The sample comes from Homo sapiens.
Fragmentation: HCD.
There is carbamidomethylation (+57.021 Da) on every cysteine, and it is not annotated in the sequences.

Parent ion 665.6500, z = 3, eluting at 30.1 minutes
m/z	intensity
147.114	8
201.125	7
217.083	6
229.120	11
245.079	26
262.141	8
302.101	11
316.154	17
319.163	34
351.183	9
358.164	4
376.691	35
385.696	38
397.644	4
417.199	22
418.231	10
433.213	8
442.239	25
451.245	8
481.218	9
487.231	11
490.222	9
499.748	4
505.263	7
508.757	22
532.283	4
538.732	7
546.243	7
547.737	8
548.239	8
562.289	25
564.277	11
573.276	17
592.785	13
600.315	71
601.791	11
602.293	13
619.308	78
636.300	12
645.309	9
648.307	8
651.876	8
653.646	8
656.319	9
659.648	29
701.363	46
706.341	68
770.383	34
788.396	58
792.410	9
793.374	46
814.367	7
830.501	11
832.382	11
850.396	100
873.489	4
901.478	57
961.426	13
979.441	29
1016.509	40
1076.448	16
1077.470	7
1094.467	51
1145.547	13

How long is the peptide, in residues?
Residues: 20.

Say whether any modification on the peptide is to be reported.
Yes, modified as follows: deamidation on N19.

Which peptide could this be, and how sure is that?
RNESITSLDEGSSGGSVGN(deam)K (confidence 99%)

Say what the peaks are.
850.396: y10, 619.308: y7, 600.315: b5, 706.341: y8, 788.396: b7, 901.478: b8, 1094.467: y12, 701.363: b6, 793.374: y9, 1016.509: b9, 385.696: b7-H2O²⁺, 770.383: b7-H2O, 319.163: y3, 979.441: y11, 659.648: p-H2O³⁺, 245.079: internal-DE, 442.239: b8-H2O²⁺, 562.289: y6, 417.199: internal-TSLD, 508.757: b9²⁺, 573.276: b10²⁺, 316.154: internal-SLD, 1076.448: y12-H2O, 602.293: b11²⁺ 13C, 961.426: y11-H2O, 592.785: b11-H2O²⁺, 1145.547: b10, 636.300: b12-H2O²⁺, 601.791: b11²⁺, 229.120: internal-LD, 487.231: b4, 832.382: y10-H2O, 302.101: internal-DEG, 564.277: b10-H2O²⁺, 418.231: y4, 481.218: y11-H2O²⁺, 490.222: y11²⁺, 645.309: b12²⁺, 351.183: b6²⁺, 451.245: b8²⁺, 147.114: y1, 548.239: y12²⁺ 13C, 262.141: y2, 547.737: y12²⁺, 538.732: y12-H2O²⁺, 201.125: internal-SI, 505.263: y5, 217.083: internal-ES, 873.489: a8, 358.164: internal-LDE, 499.748: b9-H2O²⁺